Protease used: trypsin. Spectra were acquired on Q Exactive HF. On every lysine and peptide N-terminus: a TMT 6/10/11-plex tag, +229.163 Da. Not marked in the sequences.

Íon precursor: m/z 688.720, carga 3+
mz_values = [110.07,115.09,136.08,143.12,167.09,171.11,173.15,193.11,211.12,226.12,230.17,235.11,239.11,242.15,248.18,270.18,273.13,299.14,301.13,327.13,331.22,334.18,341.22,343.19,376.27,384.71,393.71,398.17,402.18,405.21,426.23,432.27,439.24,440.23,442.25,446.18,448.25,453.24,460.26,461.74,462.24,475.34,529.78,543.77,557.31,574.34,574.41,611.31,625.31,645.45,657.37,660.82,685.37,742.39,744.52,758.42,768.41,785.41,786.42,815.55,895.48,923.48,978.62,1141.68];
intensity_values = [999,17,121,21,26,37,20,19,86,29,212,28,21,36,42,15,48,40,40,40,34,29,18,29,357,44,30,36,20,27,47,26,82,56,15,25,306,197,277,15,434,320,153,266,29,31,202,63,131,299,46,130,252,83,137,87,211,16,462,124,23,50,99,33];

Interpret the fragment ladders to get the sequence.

The precursor sits at m/z 688.720 with charge 3+, so the neutral mass is 2063.138 Da.

y-ion series, C-terminus onward, starting at 19.018 (water plus a proton):
y1 376.27: +357.25 = K(+229.16)
y2 475.34: +99.07 = V
y3 574.41: +99.07 = V
y4 645.45: +71.04 = A
y5 744.52: +99.07 = V
y6 815.55: +71.03 = A
y7 978.62: +163.07 = Y
y8 1141.68: +163.06 = Y
Taking the last y ion from MH+ leaves 922.47 = a gap of unknown composition

b series, read from the N-terminus, starting from a proton (1.007):
b1 331.22: +330.21 = T with the terminal +229.16
b2 460.26: +129.04 = E
b3 557.31: +97.05 = P
b4 685.37: +128.06 = Q
b5 786.42: +101.05 = T
b6 923.48: +137.06 = H

Match: TEPQTHYYAVAVVK, calculated mass 2063.146 Da.

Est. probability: 0.99
What each peak is:
110.07: immonium H
136.08: immonium Y
143.12: int. AV-CO
171.11: int. AV
211.12: int. TH-CO
226.12: int. PQ
230.17: intact tag
235.11: int. YA
239.11: int. TH
242.15: int. AVA
270.18: int. VAV
273.13: int. HY-CO
299.14: int. YY-CO
301.13: int. HY
327.13: int. YY
331.22: b(1)
334.18: int. YAV
341.22: int. AVAV
376.27: y(1)
398.17: int. YYA
402.18: int. THY
405.21: int. YAVA
432.27: a(2)
442.25: b(2)-H2O
453.24: b(6)-H2O++
460.26: b(2)
462.24: b(6)++
475.34: y(2)
543.77: b(7)++
557.31: b(3)
574.41: y(3)
625.31: b(8)++
645.45: y(4)
660.82: b(9)++
685.37: b(4)
744.52: y(5)
758.42: a(5)
768.41: b(5)-H2O
786.42: b(5)
815.55: y(6)
895.48: a(6)
923.48: b(6)
978.62: y(7)
1141.68: y(8)